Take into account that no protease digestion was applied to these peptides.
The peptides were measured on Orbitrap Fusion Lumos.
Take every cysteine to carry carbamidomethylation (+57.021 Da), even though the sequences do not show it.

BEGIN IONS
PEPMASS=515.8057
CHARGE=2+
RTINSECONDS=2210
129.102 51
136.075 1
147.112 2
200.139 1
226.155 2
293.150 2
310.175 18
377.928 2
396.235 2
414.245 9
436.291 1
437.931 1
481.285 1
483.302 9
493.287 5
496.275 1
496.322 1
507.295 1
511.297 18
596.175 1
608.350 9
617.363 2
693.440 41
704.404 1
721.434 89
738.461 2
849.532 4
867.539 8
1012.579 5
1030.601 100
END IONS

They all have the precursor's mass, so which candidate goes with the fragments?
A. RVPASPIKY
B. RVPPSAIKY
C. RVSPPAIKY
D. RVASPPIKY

RVASPPIKY, labeled D.

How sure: secure
Fragment annotation: 136.075 = imm(Y); 293.150 = y2-NH3; 310.175 = y2; 396.235 = b4-H2O; 414.245 = b4; 436.291 = internal PPIK; 483.302 = a5; 493.287 = b5-H2O; 507.295 = precursor-NH3++; 511.297 = b5; 608.350 = b6; 617.363 = y5; 693.440 = a7; 721.434 = b7; 849.532 = b8; 1030.601 = precursor